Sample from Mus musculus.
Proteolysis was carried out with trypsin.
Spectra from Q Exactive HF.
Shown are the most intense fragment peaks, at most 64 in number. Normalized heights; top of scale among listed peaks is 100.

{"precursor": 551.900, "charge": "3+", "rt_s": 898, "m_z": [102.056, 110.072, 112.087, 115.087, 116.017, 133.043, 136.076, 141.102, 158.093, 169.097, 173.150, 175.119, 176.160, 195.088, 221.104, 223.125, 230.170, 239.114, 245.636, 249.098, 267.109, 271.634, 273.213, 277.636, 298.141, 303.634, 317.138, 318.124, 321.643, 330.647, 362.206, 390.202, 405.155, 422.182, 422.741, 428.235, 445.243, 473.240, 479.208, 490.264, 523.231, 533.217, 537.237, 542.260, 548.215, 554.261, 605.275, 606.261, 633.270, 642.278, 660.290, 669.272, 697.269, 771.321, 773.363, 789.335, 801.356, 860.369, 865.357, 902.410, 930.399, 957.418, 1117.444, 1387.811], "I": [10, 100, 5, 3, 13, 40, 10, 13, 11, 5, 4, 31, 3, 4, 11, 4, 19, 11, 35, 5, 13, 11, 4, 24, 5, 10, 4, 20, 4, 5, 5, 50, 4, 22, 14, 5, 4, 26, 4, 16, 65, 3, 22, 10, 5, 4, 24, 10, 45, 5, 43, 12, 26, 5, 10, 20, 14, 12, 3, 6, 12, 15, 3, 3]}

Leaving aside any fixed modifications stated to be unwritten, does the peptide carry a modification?
Yes: a TMT 6/10/11-plex tag on the N-terminus, carbamidomethylation on C1, oxidation on M2, carbamidomethylation on C3 and carbamidomethylation on C10.

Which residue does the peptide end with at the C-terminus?
Arginine (R)

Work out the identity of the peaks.
y1 +R (175.119) | y3 +SC(cam) (422.182) | y4 +T (523.231) | y5 +H (660.290) | y5++ (330.647) | y6 +E (789.335) | y7 +A (860.369) | y8 +P (957.418) | y9 +C(cam) (1117.444) | b1 +(tmt)-C(cam) (390.202) | b2 +M(ox) (537.237) | b3 +C(cam) (697.269) | b5 +PA (865.357) | y1-NH3 (158.093) | y2-H2O (317.138) | y2-NH3 (318.124) | y3-NH3 (405.155) | y5-H2O (642.278) | y5-H2O++ (321.643) | y6-H2O (771.321) | b2-CH4SO (473.240) | b3-CH4SO (633.270) | b5-CH4SO (801.356) | b6-CH4SO (930.399) | a1 (362.206) | a3 (669.272) | internal PA-CO (141.102) | internal PA (169.097) | internal HT-H2O (221.104) | internal HT (239.114) | internal EH-H2O (249.098) | internal EH (267.109) | internal PAE (298.141) | imm. E (102.056) | imm. H (110.072) | imm. R-NH3 (112.087) | imm. C(cam) (133.043) | cleaved tag (230.170)

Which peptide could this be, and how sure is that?
(tmt)-C(cam)M(ox)C(cam)PAEHTSC(cam)R, confident